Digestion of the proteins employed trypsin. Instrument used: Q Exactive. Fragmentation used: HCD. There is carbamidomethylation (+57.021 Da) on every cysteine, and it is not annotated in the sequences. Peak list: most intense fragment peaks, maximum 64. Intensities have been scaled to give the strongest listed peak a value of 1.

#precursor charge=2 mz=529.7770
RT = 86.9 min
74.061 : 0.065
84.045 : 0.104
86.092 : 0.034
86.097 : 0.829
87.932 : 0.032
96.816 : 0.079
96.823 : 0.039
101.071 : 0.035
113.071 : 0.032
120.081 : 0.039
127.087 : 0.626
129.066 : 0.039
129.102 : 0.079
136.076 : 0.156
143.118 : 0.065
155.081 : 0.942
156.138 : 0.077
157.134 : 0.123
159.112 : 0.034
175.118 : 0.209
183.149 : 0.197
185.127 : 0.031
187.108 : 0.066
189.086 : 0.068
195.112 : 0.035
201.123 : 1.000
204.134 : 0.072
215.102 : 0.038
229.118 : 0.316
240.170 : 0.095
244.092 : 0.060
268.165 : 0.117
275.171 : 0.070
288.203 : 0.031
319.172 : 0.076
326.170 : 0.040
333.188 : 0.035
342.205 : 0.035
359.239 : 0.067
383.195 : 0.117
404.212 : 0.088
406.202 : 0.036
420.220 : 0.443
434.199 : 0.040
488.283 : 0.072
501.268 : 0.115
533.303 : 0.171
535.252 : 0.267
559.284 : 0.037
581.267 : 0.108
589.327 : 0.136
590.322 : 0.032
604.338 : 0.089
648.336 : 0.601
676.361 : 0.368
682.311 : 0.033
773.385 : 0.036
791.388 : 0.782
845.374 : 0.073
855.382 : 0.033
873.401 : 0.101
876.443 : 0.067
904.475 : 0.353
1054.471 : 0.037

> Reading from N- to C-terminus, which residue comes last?
Arginine, i.e. R.

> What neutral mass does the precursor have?
The calculation (m/z − 1.00728) × 2 returns 1057.539 Da.

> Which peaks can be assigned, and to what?
74.06 is imm(T) | 84.05 is imm(E-H2O) | 86.10 is imm(L/I) | 127.09 is a2+ | 155.08 is b2+ | 157.13 is int AI-CO | 175.12 is y1+ | 185.13 is int AI | 189.09 is int ST | 201.12 is int LD-CO | 229.12 is int LD | 240.17 is a3+ | 268.17 is b3+ | 288.20 is y2+ | 326.17 is int PLD | 359.24 is y3+ | 383.20 is b4+ | 488.28 is y4+ | 501.27 is y9++ | 589.33 is y5+ | 676.36 is y6+ | 773.39 is y7-H2O+ | 791.39 is y7+ | 904.48 is y8+

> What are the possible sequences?
GPLDSTEAIR
Probability: 0.99

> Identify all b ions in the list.
b2, b3 and b4.

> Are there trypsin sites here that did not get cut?
Missed sites: 0.

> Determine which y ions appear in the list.
y1, y2, y3, y4, y5, y6, y7, y8 and y9.

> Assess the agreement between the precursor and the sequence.
The deviation from the calculated m/z of 529.7775 is -0.9 ppm.